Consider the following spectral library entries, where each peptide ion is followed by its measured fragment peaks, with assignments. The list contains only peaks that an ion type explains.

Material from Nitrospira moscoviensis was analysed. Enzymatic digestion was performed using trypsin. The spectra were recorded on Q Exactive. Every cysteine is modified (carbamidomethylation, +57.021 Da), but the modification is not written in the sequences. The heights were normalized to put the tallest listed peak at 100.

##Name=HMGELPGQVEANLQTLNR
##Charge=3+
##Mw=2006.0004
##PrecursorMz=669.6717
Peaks
productMz=175.117; y=67; id=y(1)
productMz=283.138; y=70; id=internal PGQ
productMz=289.160; y=26; id=y(2)
productMz=455.167; y=29; id=b(4)
productMz=503.293; y=32; id=y(4)
productMz=568.253; y=100; id=b(5)
productMz=614.331; y=24; id=y(5)-17
productMz=631.348; y=56; id=y(5)
productMz=850.386; y=55; id=b(8)
productMz=929.501; y=56; id=y(8)
productMz=1058.559; y=47; id=y(9)
Est. probability: 99%

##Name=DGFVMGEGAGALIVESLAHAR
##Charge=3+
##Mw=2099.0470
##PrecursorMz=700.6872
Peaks
productMz=173.055; y=9; id=b(2)
productMz=175.118; y=19; id=y(1)
productMz=242.149; y=9; id=internal GAL
productMz=244.091; y=13; id=internal GEG
productMz=246.154; y=10; id=y(2)
productMz=257.122; y=12; id=internal GAGA
productMz=292.128; y=16; id=a(3)
productMz=315.128; y=8; id=internal GEGA
productMz=320.122; y=100; id=b(3)
productMz=383.216; y=13; id=y(3)
productMz=391.196; y=16; id=a(4)
productMz=419.190; y=15; id=b(4)
productMz=454.249; y=16; id=y(4)
productMz=654.366; y=33; id=y(6)
productMz=783.407; y=44; id=y(7)
productMz=882.474; y=85; id=y(8)
productMz=995.557; y=67; id=y(9)
productMz=1108.641; y=38; id=y(10)
productMz=1179.688; y=10; id=y(11)
productMz=1236.703; y=27; id=y(12)
Est. probability: 99%

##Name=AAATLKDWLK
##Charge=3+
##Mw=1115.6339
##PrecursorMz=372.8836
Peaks
productMz=84.081; y=88; id=imm. K-17
productMz=86.097; y=88; id=imm. L/I
productMz=115.086; y=100; id=a(2)
productMz=129.102; y=95; id=y(1)-18
productMz=130.086; y=78; id=y(1)-17
productMz=143.081; y=50; id=b(2)
productMz=147.112; y=90; id=y(1)
productMz=159.091; y=33; id=imm. W
productMz=226.117; y=8; id=internal AAT-18
productMz=242.185; y=6; id=y(2)-18
productMz=244.128; y=15; id=internal AAT
productMz=260.196; y=14; id=y(2)
productMz=357.211; y=7; id=internal LKD
productMz=415.195; y=8; id=internal DWL
productMz=428.248; y=11; id=b(5)
productMz=452.268; y=10; id=y(7)^2+
productMz=478.779; y=5; id=y(8)-18^2+
productMz=487.784; y=7; id=y(8)^2+
productMz=543.291; y=10; id=y(4)-18
productMz=561.301; y=17; id=y(4)
productMz=689.394; y=22; id=y(5)
productMz=802.474; y=11; id=y(6)
Est. probability: 99%

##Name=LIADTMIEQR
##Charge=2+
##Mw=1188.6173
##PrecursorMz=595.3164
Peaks
productMz=84.045; y=2; id=imm. E-18
productMz=86.097; y=100; id=imm. L/I
productMz=101.072; y=3; id=imm. Q
productMz=104.053; y=18; id=imm. M
productMz=157.133; y=5; id=internal IA-28
productMz=158.092; y=2; id=y(1)-17
productMz=175.118; y=13; id=y(1)
productMz=185.128; y=3; id=internal IA
productMz=187.071; y=3; id=internal AD
productMz=199.180; y=77; id=a(2)
productMz=227.174; y=22; id=b(2)
productMz=286.149; y=3; id=y(2)-17
productMz=288.119; y=3; id=internal ADT
productMz=303.175; y=14; id=y(2)
productMz=432.217; y=5; id=y(3)
productMz=545.301; y=6; id=y(4)
productMz=676.342; y=6; id=y(5)
productMz=777.387; y=24; id=y(6)
productMz=892.414; y=11; id=y(7)
productMz=945.435; y=3; id=y(8)-18
productMz=963.451; y=41; id=y(8)
Est. probability: 99%